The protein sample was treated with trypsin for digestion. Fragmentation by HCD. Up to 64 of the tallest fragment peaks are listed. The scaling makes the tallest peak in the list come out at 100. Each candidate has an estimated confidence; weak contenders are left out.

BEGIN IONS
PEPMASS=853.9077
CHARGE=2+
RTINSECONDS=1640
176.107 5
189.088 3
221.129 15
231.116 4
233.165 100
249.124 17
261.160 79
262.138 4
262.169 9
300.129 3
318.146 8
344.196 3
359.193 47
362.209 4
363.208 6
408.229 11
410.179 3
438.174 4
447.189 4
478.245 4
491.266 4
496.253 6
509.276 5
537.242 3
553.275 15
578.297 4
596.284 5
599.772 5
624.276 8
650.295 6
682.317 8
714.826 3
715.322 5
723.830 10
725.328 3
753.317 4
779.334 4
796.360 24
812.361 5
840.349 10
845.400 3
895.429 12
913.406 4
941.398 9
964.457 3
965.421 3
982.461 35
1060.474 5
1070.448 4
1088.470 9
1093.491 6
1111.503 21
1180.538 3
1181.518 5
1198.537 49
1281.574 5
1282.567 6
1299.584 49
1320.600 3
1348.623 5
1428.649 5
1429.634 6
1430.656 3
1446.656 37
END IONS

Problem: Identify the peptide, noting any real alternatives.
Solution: FLFTSESVNEGHPDK, 0.99

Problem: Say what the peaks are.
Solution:
| m/z | ion |
|---|---|
| 262.14 | y2 |
| 359.19 | y3 |
| 496.25 | y4 |
| 553.28 | y5 |
| 682.32 | y6 |
| 796.36 | y7 |
| 895.43 | y8 |
| 982.46 | y9 |
| 1111.50 | y10 |
| 1198.54 | y11 |
| 599.77 | y11 2+ |
| 1299.58 | y12 |
| 650.30 | y12 2+ |
| 1446.66 | y13 |
| 723.83 | y13 2+ |
| 261.16 | b2 |
| 408.23 | b3 |
| 509.28 | b4 |
| 1348.62 | b12 |
| 478.25 | y4-H2O |
| 779.33 | y7-NH3 |
| 964.46 | y9-H2O |
| 1093.49 | y10-H2O |
| 1181.52 | y11-NH3 |
| 1281.57 | y12-H2O |
| 1282.57 | y12-NH3 |
| 1429.63 | y13-NH3 |
| 715.32 | y13-NH3 2+ |
| 491.27 | b4-H2O |
| 578.30 | b5-H2O |
| 1428.65 | b13-NH3 |
| 714.83 | b13-NH3 2+ |
| 233.17 | a2 |
| 845.40 | precursor-NH3 2+ |
| 189.09 | TS internal |
| 221.13 | FT-CO internal |
| 231.12 | FT-H2O internal |
| 249.12 | FT internal |
| 344.20 | LFT-H2O internal |
| 362.21 | LFT internal |
| 438.17 | NEGH internal |